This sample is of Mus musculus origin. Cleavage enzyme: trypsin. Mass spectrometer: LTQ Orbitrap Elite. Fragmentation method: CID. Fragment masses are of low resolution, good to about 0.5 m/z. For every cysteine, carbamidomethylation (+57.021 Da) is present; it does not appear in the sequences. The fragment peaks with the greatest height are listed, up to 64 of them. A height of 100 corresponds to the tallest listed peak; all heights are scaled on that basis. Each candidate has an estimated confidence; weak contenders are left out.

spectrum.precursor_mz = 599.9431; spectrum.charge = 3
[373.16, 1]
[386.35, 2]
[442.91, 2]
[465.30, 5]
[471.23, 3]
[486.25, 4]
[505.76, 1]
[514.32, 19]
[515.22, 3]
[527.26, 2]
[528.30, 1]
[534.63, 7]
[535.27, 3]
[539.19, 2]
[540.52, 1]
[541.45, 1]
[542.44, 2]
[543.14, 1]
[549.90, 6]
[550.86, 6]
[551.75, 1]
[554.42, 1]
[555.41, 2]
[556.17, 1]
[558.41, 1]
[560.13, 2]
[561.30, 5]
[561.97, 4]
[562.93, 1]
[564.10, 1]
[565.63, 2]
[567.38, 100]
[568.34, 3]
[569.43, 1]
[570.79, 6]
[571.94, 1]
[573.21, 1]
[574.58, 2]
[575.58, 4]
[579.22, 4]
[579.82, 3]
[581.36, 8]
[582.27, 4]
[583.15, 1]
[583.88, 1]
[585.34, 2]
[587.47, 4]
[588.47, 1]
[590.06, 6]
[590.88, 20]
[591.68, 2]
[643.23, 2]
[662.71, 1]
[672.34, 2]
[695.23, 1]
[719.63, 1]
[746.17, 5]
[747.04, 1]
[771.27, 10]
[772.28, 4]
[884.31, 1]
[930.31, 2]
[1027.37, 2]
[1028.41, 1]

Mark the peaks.
m/z 1027.37: y8
m/z 771.27: b6
m/z 465.30: y8-H3PO4 2+
m/z 581.36: b10-H3PO4 2+
m/z 514.32: b4 or y8 2+
m/z 567.38: p-H3PO4 3+
m/z 1028.41: y8 isotope

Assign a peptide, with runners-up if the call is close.
RLEDEQPPT(ph)LS(ph)PKK
Confidence in the match: very high, 98%

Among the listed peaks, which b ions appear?
b6.

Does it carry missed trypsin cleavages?
2 missed: after R1 and K13.

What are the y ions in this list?
y8.

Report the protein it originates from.
Calcium-activated potassium channel subunit alpha-1 (Kcnma1, Q08460), residues 701 to 714.